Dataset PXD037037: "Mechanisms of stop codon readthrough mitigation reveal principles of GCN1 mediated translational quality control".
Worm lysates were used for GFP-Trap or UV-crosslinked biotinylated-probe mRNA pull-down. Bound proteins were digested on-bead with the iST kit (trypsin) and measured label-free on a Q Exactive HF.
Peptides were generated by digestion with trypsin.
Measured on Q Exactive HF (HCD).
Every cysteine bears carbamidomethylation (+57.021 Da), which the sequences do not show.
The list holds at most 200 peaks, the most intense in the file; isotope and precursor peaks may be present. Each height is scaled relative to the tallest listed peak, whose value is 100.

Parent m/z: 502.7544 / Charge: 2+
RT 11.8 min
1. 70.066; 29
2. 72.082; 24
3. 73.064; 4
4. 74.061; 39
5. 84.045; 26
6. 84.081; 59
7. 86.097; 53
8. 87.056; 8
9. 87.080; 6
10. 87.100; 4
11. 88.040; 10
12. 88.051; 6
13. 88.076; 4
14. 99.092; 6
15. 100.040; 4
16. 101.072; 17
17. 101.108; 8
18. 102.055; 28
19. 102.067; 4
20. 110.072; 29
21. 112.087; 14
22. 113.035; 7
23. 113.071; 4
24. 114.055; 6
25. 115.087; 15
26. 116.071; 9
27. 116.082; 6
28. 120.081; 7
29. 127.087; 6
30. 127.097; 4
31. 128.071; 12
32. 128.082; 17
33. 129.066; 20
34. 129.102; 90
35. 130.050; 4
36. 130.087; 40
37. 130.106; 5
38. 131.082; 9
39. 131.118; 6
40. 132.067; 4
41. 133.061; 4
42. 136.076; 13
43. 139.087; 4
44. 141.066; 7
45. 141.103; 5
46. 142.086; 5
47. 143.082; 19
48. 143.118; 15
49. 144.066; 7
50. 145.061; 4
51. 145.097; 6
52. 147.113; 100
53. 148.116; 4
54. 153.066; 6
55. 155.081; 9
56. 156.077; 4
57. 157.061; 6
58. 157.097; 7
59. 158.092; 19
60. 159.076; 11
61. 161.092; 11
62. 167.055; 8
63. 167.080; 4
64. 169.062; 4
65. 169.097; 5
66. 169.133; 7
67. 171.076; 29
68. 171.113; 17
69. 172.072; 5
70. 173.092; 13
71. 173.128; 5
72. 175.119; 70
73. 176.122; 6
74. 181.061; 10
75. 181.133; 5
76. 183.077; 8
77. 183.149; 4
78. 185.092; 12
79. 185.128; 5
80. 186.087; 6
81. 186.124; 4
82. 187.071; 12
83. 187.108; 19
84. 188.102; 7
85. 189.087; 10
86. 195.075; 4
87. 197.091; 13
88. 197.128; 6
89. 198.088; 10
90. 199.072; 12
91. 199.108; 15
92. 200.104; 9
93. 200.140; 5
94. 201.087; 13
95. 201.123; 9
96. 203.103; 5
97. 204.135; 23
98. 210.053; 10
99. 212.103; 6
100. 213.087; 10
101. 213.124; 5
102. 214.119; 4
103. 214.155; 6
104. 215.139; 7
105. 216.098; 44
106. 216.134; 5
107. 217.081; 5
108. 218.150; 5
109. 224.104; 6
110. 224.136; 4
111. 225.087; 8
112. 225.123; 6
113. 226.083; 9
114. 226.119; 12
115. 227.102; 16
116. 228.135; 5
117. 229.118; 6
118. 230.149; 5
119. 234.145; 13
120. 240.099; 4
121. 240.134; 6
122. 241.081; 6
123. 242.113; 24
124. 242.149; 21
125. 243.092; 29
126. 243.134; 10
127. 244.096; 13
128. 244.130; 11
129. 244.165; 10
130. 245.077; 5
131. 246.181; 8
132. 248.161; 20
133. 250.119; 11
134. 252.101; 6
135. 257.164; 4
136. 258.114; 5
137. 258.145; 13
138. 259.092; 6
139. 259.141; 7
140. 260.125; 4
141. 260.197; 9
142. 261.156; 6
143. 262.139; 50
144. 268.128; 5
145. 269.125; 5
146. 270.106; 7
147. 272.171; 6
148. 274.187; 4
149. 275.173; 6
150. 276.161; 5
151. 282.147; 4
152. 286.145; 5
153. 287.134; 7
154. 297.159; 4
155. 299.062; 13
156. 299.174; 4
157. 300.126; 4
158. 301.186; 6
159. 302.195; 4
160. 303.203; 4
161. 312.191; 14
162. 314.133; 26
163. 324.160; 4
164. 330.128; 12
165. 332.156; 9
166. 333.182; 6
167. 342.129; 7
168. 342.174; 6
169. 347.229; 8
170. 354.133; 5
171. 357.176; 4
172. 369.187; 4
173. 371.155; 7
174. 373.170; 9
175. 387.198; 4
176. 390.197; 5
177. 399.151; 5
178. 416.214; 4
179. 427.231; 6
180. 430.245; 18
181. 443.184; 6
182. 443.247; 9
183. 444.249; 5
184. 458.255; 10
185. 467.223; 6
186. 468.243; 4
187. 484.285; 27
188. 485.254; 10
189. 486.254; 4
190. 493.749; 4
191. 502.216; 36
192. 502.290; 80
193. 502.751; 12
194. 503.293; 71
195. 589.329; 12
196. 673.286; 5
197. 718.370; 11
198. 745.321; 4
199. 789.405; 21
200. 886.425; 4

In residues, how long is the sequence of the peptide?
The peptide has 9 residues.

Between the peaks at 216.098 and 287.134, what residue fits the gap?
The distance between the peaks is 71.036, which fits the residue mass of alanine (A), 71.037.

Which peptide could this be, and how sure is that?
TNAENQVTK (prob. 0.99)

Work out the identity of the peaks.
{"72.082": "imm. V", "74.061": "a1+", "84.045": "imm. E-H2O", "84.081": "imm. K-NH3", "87.056": "imm. N", "101.072": "imm. Q", "101.108": "imm. K", "102.055": "imm. E", "129.102": "y1-H2O+", "130.087": "y1-NH3+", "130.106": "y1-H2O+ iso1", "147.113": "y1+", "148.116": "y1+ iso1", "188.102": "a2+", "198.088": "b2-H2O+", "199.072": "b2-NH3+", "216.098": "b2+", "230.149": "y2-H2O+", "248.161": "y2+", "259.141": "a3+", "269.125": "b3-H2O+", "270.106": "b3-NH3+", "287.134": "b3+", "342.174": "internal-NQV", "347.229": "y3+", "399.151": "b4-NH3+", "443.184": "internal-AENQ", "458.255": "y4-NH3+", "493.749": "p-H2O++", "502.751": "p++", "589.329": "y5+", "718.370": "y6+", "789.405": "y7+", "886.425": "y8-NH3+"}

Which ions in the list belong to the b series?
b2 and b3.